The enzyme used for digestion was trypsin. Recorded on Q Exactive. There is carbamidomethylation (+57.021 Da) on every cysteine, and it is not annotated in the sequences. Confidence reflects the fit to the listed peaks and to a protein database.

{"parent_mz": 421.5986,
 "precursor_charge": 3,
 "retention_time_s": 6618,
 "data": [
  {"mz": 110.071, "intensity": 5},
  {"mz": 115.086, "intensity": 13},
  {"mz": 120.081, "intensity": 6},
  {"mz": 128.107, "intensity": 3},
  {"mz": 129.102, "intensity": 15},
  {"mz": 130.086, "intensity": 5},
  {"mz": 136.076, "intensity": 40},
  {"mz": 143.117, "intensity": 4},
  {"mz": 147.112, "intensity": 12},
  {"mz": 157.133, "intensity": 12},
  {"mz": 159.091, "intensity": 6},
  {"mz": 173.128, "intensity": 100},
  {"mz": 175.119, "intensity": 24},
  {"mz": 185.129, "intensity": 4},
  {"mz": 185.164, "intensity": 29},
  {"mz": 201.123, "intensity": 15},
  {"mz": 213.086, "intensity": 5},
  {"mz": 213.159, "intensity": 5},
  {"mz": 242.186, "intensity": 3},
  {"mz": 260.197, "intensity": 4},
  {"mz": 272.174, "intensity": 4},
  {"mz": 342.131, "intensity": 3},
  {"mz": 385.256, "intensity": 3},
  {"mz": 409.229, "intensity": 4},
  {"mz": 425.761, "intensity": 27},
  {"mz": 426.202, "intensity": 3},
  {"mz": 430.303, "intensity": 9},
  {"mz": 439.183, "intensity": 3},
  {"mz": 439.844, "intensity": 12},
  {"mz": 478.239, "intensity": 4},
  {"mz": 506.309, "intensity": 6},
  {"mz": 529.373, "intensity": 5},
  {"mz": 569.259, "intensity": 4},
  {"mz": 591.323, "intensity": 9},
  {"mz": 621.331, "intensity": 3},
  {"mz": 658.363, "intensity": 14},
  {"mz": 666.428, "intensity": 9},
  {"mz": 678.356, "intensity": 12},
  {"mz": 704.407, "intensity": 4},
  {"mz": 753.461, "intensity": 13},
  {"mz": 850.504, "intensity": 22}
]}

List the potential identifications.
SIVLPSHVGILK
Match probability: 99%
Close rivals: none

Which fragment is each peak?
- 110.071: immonium H
- 129.102: y1-H2O
- 130.086: y1-NH3
- 147.112: y1
- 173.128: a2
- 185.164: internal-IV-CO
- 201.123: b2
- 213.159: internal-IV
- 242.186: y2-H2O
- 260.197: y2
- 425.761: y8^2
- 430.303: y4
- 478.239: internal-PSHVG
- 529.373: y5
- 591.323: internal-PSHVGI
- 666.428: y6
- 753.461: y7
- 850.504: y8

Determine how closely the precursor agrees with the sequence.
m/z calculated: 421.5992. Resulting error: -1.5 ppm.

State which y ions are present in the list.
y1, y2, y4, y5, y6, y7 and y8.

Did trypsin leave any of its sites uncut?
There are none.